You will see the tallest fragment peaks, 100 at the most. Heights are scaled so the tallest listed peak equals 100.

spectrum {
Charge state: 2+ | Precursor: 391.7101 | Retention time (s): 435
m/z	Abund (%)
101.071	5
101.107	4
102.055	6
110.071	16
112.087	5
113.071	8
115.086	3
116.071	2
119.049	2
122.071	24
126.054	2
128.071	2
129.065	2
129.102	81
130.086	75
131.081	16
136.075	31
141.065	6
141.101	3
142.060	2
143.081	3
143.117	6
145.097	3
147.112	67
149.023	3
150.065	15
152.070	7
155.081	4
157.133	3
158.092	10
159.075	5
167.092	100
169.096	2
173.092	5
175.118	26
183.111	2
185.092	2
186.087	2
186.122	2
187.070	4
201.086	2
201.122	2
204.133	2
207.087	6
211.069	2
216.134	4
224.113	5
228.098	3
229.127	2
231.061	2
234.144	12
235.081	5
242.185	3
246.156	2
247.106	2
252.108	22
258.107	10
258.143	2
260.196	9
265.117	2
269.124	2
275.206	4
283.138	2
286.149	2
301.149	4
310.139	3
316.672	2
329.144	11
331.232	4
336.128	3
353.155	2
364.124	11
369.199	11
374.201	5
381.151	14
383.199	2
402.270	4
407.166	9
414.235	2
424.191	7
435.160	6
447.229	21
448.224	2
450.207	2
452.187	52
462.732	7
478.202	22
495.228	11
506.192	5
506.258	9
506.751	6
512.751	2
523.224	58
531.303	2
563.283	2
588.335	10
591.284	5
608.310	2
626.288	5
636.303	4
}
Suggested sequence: (+57.02)-HGEAALK (confidence 65%) or H(+57.02)GEAALK (confidence 20%)
The fragments leave the site open.
Matched peaks (best match): {"imm. K": 101.107, "imm. E": 102.055, "imm. H": 110.071, "internal-AA-CO": 115.086, "y1-H2O": 129.102, "y1-NH3": 130.086, "internal-AA": 143.081, "y1": 147.112, "internal-GE-CO": 159.075, "a1": 167.092, "internal-EA-CO": 173.092, "internal-GE": 187.070, "internal-EA": 201.086, "a2": 224.113, "y2-H2O": 242.185, "b2": 252.108, "internal-GEA": 258.107, "y2": 260.196, "internal-GEAA": 329.144, "y3": 331.232, "a3": 353.155, "b3": 381.151, "parent-NH3(2+)": 383.199, "y4": 402.270, "a4": 424.191, "b4": 452.187, "a5": 495.228, "b5": 523.224, "y6": 588.335, "a6": 608.310, "b6": 636.303}

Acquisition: The enzyme used for digestion was trypsin. Spectra were recorded on Q Exactive HF using HCD fragmentation.